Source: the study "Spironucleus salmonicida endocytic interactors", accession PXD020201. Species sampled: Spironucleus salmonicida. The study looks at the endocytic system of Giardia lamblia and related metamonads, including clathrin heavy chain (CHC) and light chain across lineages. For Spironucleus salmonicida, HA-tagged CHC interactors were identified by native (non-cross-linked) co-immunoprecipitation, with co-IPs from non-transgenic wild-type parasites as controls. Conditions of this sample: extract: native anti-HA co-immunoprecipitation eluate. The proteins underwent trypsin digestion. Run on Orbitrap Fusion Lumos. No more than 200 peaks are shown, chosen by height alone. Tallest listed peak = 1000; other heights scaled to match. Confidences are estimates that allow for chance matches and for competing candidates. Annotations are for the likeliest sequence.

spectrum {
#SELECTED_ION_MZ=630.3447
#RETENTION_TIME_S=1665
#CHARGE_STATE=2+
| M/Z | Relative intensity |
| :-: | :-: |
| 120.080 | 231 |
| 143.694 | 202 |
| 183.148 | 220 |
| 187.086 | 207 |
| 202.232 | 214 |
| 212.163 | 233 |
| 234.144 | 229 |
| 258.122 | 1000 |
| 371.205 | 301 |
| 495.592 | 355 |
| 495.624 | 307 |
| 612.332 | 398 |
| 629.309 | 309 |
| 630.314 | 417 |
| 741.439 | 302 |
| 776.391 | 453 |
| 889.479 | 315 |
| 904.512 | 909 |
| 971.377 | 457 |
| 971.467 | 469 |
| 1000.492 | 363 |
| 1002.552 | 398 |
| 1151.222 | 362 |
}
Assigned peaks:
  234.144 y2+
  776.391 y7+
  889.479 y8+
  1002.552 y9+
  258.122 b2+
  371.205 b3+
  612.332 y6-NH3+
Top hit: AWLIM[+15.9949]QGPISK (confidence 90%)
Precursor mass error: +0.4 ppm; Share of listed intensity explained: 36%; Backbone bonds with an ion: 4 of 10; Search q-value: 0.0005; Protein match: Uncharacterized protein (SS50377_18520, V6LDA8); Protein positions: 180-190; Precursor neutral mass: 1258.675 Da